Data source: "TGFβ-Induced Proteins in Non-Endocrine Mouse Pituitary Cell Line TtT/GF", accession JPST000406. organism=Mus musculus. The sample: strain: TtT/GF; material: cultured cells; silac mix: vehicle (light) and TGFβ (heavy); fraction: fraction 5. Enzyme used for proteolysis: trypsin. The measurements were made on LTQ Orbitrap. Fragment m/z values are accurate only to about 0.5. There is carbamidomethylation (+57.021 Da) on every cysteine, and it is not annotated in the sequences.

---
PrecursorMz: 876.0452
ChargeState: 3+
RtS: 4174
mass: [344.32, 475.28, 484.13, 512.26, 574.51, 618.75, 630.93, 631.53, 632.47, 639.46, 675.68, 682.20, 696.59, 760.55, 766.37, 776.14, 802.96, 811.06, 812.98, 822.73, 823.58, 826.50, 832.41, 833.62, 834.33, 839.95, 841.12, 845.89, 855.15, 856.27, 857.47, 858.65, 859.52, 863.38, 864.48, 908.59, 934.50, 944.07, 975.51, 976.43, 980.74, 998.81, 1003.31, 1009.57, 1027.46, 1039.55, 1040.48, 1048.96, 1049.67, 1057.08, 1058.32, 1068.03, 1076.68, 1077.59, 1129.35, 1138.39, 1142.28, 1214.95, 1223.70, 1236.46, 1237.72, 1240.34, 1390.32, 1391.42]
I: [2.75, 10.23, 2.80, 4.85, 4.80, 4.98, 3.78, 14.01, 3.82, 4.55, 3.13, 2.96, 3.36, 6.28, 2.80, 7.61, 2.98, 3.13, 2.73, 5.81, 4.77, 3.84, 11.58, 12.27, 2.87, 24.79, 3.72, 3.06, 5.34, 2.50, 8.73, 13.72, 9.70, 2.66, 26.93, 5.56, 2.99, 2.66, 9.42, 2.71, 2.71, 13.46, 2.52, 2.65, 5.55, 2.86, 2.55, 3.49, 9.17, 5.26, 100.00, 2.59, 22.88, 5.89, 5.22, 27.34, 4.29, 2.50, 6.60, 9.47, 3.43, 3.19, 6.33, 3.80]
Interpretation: FGFCPMAAHEEICTTNEGVMYR[Label:13C(6)]
Reliability: very strong, 99%
Modified residues: a heavy SILAC label on R22; Error: -3.0 ppm; Backbone bonds with an ion: 14 of 21; Taxon: Mus musculus; Order not fixed by the main ion series: G2-F3, A8-E11, C13-T14, T15-N16, G18-V19
Peaks accounted for: {"1058.32": "y18++", "1138.39": "y19++", "864.48": "b8-H2O or y14-NH3++", "1076.68": "y9 or b19++", "631.53": "y5", "998.81": "b17++", "475.28": "y3", "1236.46": "y10", "975.51": "y8", "857.47": "y7-NH3", "1223.70": "b21++", "760.55": "y6", "908.59": "y15++", "512.26": "b4", "639.46": "b11++", "826.50": "b14++", "632.47": "y5 M+1", "1240.34": "y21++", "344.32": "y2", "976.43": "y8 M+1", "944.07": "y16++", "1009.57": "y17++"}